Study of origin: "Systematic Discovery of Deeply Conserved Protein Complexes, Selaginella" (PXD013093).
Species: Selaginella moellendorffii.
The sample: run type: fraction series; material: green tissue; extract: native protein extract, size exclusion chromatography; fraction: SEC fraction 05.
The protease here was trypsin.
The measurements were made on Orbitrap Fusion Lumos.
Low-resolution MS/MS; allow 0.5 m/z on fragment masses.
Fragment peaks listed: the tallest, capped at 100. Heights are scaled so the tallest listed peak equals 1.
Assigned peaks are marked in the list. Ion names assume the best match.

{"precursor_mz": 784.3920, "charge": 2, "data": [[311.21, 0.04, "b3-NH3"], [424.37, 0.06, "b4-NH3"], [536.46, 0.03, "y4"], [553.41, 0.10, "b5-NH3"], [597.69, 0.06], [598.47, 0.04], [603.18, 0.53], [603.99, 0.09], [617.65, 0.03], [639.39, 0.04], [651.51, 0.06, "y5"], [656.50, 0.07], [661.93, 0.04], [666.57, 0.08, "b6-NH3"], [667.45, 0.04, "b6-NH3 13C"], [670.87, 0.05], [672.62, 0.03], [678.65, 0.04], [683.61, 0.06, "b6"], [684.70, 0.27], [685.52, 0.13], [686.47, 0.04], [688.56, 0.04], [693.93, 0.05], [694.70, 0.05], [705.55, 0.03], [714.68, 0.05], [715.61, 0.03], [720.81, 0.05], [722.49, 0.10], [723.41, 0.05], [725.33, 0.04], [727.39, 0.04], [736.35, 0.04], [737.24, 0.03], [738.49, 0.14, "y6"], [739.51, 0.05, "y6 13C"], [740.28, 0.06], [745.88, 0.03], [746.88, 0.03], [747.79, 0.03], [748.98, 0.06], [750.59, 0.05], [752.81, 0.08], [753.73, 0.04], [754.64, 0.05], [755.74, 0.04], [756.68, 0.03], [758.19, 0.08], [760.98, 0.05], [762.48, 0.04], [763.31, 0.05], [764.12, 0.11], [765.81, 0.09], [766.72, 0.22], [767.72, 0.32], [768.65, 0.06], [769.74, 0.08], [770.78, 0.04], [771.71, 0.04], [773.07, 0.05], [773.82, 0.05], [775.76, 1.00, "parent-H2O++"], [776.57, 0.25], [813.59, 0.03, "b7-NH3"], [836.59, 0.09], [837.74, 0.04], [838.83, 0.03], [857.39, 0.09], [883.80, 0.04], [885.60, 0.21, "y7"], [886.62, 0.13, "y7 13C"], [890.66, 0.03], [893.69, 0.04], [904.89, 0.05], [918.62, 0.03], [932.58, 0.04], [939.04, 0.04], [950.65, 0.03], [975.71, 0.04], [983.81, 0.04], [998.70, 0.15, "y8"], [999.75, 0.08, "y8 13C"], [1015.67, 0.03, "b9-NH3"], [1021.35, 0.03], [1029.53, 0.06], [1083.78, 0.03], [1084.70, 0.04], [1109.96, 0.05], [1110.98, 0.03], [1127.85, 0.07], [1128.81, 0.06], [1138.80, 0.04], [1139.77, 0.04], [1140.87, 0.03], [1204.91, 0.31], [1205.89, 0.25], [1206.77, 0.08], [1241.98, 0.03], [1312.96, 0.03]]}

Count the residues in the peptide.
The peptide is 13 residues long.

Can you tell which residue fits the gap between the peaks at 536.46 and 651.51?
The residue mass of aspartate (D) is 115.03, which matches the gap of 115.05.

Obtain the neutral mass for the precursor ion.
1566.769 Da [(m/z − 1.00728) × 2].

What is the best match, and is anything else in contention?
#1 QQALEIFSDNQFK - near certain